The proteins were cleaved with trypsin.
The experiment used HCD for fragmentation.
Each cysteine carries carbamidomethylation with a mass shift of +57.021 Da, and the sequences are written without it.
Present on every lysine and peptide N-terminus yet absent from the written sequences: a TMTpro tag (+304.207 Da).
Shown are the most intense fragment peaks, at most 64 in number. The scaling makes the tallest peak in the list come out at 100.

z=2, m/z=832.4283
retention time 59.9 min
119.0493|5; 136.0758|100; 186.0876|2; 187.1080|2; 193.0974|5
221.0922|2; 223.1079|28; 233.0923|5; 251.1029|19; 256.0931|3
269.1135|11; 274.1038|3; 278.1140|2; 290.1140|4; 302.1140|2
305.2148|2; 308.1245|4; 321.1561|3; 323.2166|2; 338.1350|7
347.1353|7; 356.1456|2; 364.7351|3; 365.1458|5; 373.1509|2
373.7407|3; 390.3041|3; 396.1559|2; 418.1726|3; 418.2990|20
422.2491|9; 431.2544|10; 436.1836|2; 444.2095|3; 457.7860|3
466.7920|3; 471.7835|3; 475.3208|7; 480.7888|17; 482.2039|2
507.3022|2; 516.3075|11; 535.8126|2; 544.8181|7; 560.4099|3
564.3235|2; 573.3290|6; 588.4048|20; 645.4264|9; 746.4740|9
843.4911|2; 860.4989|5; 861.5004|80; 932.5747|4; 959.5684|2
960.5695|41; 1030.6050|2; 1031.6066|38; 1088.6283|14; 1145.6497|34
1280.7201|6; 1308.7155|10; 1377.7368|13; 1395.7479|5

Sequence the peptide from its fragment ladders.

The precursor ion at m/z 832.4283 carries charge 2+, so its neutral mass is 1662.842 Da.

In the b series, reading runs from the N-terminus and begins at a proton (1.007):
b1 418.2990: +417.2917 = L/I with the terminal +304.21
b2 475.3208: +57.0218 = G
b3 588.4048: +113.0840 = L/I
b4 645.4264: +57.0216 = G
b5 746.4740: +101.0476 = T
b6 861.5004: +115.0264 = D
b7 960.5695: +99.0691 = V
b8 1031.6066: +71.0371 = A
b9 1088.6283: +57.0217 = G
b10 1145.6497: +57.0214 = G
b11 1308.7155: +163.0658 = Y
b12 1395.7479: +87.0324 = S
Taking water and the last b ion from MH+ leaves 250.09 = a gap consistent with S + Y

Combined: LGLGTDVAGGYS[gap 250.09]. These steps give only the mass of each gap. I and L are not distinguished.

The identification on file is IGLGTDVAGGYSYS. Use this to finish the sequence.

YS weighs 250.095, for the gap of 250.09.
The peptide's calculated mass is 1662.843 Da.

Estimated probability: 99%
Fragment ions: y2 (269.11) | y3 (356.15) | b1 (418.30) | b2 (475.32) | b3 (588.40) | b4 (645.43) | b5 (746.47) | b6 (861.50) | b7 (960.57) | b8 (1031.61) | b9 (1088.63) | b10 (1145.65) | b11 (1308.72) | b12 (1395.75) | y2-H2O (251.10) | y3-H2O (338.14) | b6-H2O (843.49) | b12-H2O (1377.74) | a1 (390.30) | a3 (560.41) | a7 (932.57) | a11 (1280.72) | internal AGG (186.09) | internal GY-CO (193.10) | internal GY (221.09) | internal GTD-H2O (256.09) | internal GTD (274.10) | internal GGY (278.11) | internal GYS-H2O (290.11) | internal GYS (308.12) | internal GGYS (365.15) | immonium Y (136.08) | whole tag (305.21)